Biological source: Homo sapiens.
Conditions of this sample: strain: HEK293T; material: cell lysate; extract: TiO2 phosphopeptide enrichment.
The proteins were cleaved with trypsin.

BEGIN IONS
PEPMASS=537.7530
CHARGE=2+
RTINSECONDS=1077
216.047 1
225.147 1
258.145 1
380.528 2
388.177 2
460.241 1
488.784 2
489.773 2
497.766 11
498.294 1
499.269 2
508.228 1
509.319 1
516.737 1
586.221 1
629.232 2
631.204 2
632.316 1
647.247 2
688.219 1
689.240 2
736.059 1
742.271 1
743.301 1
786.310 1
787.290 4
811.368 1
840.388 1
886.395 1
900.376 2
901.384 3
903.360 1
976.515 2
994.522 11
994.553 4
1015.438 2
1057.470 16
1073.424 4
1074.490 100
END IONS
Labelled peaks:
b3	388.177
b4	631.204
b5	688.219
b6	787.290
b7	900.376
p	1074.490
Suggested sequence: RAC[Carbamidomethyl]Y[Phospho]GVLR, probability 90%
Formula: C42H72N15O14PS
Theoretical neutral mass: 1073.4842 Da
Error: +6.8 ppm
Share of listed intensity explained: 56%
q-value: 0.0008
From protein: Small ribosomal subunit protein uS3 (RPS3, P23396)
Taxon: Homo sapiens
Observed mass: 1073.491 Da
Residues the ladder does not order: R1-C3